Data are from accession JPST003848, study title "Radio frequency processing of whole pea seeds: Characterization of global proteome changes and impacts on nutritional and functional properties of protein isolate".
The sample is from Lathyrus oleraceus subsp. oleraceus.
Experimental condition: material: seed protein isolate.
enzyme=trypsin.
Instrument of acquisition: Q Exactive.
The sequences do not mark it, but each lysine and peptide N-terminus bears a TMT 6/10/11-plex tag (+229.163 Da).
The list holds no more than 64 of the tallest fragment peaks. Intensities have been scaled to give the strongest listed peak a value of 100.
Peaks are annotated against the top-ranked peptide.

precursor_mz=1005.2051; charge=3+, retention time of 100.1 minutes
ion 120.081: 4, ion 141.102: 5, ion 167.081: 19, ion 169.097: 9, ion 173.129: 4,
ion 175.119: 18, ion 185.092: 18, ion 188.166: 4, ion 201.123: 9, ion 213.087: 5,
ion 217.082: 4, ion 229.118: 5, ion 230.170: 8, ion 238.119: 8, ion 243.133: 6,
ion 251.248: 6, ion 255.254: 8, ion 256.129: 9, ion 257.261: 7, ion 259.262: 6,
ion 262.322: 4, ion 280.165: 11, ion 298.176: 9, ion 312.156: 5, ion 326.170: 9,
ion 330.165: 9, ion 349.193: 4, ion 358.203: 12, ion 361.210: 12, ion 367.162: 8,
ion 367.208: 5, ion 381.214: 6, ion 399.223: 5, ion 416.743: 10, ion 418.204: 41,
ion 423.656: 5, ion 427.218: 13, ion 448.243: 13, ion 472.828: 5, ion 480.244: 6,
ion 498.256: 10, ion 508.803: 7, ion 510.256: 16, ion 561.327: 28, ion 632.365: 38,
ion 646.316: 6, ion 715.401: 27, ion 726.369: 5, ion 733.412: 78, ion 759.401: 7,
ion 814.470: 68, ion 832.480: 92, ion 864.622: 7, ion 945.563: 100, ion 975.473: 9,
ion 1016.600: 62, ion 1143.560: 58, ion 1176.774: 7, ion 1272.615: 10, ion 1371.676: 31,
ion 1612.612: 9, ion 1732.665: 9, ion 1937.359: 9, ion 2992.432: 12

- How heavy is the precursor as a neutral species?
  It is 3012.593 Da, since (m/z − 1.00728) × 3 gives that value.

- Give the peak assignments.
  945.563,b7
832.480,b6
733.412,b5
814.470,b6-18
1016.600,b8
1143.560,y10
418.204,y3
632.365,b4
1371.676,y12
561.327,b3
715.401,b5-18
167.081,PS-18 internal
175.119,y1
185.092,PS internal
427.218,PSLE internal
448.243,b2
361.210,b1
280.165,PSL-18 internal
1272.615,y11
498.256,PASEL internal
298.176,PSL internal
326.170,VEP internal
201.123,SL internal
330.165,SLE internal
975.473,y8
169.097,AP internal
256.129,APS internal
238.119,APS-18 internal
230.170,whole tag
759.401,y6
646.316,y5
243.133,LE internal
141.102,AP-28 internal
312.156,SLE-18 internal
229.118,VE internal
173.129,SL-28 internal
217.082,SE internal

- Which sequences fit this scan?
  1) MSLATVIAPSLETVVEPASELLDNER (confident, 99%)

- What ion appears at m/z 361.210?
  It is b1 at m/z 361.210: the first residue (M), charge 1+.

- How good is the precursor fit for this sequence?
  m/z calculated: 1005.2037. Resulting error: +1.4 ppm.

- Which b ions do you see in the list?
  b1, b2, b3, b4, b5, b6, b7 and b8.

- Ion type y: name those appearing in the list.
  y1, y3, y5, y6, y8, y10, y11 and y12.